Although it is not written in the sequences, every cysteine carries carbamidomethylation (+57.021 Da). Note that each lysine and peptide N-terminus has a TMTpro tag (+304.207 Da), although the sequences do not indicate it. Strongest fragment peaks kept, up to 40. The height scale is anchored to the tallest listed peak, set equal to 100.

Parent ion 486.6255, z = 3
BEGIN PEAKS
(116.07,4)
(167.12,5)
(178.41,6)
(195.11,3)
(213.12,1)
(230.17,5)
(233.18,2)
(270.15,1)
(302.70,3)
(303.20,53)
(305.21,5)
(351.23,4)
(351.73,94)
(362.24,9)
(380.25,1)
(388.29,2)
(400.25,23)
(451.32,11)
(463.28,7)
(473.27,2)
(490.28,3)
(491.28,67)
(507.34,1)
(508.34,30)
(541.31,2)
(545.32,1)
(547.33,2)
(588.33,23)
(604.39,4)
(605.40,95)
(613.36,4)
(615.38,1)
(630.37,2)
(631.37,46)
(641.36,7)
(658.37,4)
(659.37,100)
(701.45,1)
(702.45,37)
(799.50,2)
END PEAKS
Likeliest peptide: GEPAPPPGK (99%)
Mods: only the fixed ones
Theoretical neutral mass: 1456.8535 Da
Precursor error: +0.8 ppm
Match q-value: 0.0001
Protein's organism: Homo sapiens
Neutral mass: 1456.855 Da
Matched peaks: 451.32 = y1, 508.34 = y2, 605.40 = y3, 303.20 = y3++, 702.45 = y4, 351.73 = y4++, 799.50 = y5, 400.25 = y5++, 362.24 = b1, 491.28 = b2, 588.33 = b3, 659.37 = b4, 473.27 = b2-H2O, 641.36 = b4-H2O, 463.28 = a2, 631.37 = a4, 167.12 = PP-CO internal, 195.11 = PP internal, 305.21 = intact tag

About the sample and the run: Organism of origin: Homo sapiens. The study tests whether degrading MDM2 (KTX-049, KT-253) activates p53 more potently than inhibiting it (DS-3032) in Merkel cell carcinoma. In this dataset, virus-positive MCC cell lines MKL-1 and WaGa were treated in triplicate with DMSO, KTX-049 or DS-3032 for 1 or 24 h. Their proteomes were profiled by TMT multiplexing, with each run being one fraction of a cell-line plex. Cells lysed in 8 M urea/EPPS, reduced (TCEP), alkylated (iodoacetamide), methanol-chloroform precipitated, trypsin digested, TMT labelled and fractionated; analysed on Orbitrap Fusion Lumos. The proteins were cleaved with trypsin. Fragmentation was carried out by HCD, with Orbitrap Fusion Lumos as the instrument.